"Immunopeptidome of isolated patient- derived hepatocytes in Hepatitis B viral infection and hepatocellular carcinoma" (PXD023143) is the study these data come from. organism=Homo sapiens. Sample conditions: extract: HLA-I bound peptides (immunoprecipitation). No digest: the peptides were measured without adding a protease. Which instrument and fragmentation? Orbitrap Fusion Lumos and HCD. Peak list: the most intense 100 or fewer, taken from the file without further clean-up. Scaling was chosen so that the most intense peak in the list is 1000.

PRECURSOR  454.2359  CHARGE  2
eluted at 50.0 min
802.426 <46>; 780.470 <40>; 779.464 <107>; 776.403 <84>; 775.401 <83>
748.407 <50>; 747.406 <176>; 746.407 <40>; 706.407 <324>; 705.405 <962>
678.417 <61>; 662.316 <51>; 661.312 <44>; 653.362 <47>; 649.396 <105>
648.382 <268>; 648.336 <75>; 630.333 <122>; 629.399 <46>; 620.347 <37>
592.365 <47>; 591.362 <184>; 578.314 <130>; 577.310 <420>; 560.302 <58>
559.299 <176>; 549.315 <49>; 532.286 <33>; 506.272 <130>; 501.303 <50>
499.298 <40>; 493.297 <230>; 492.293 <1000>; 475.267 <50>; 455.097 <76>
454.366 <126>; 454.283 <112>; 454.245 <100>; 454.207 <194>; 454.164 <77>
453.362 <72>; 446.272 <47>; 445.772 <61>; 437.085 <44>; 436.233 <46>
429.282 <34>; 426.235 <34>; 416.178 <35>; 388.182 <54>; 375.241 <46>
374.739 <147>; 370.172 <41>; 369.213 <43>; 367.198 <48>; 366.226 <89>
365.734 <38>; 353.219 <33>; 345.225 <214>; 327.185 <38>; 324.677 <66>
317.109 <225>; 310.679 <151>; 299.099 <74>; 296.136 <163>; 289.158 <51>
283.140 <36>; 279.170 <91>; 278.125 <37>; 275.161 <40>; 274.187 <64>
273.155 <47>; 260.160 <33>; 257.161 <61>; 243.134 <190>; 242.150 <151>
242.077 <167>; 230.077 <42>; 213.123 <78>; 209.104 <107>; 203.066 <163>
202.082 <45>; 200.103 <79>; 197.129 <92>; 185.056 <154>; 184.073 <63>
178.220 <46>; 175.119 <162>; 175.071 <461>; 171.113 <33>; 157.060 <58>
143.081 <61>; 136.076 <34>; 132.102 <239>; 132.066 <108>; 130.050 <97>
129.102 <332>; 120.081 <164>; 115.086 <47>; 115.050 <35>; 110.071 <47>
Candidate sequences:
1. DSGGVFAVR	0.99
Formula: C39H62N12O13 | Error: +1.4 ppm | Matched intensity: 45% | Backbone bonds with an ion: 7 of 8 | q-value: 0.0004 | Protein match: Complement C1r subcomponent (C1R, P00736) | Position in protein: 653-661 | Order not shown by the fragments: D1-S2
What each peak is:
- 175.119: y1
- 274.187: y2
- 345.225: y3
- 492.293: y4
- 591.362: y5
- 648.382: y6
- 705.405: y7
- 203.066: b2
- 317.109: b4
- 416.178: b5
- 257.161: y2-NH3
- 475.267: y4-NH3
- 185.056: b2-H2O
- 242.077: b3-H2O
- 299.099: b4-H2O
- 175.071: a2
- 388.182: a5
- 115.050: internal GG
- 171.113: internal AV
- 184.073: internal SGG-H2O
- 202.082: internal SGG
- 120.081: Imm-F
- 493.297: y4 isotope
- 592.365: y5 isotope
- 706.407: y7 isotope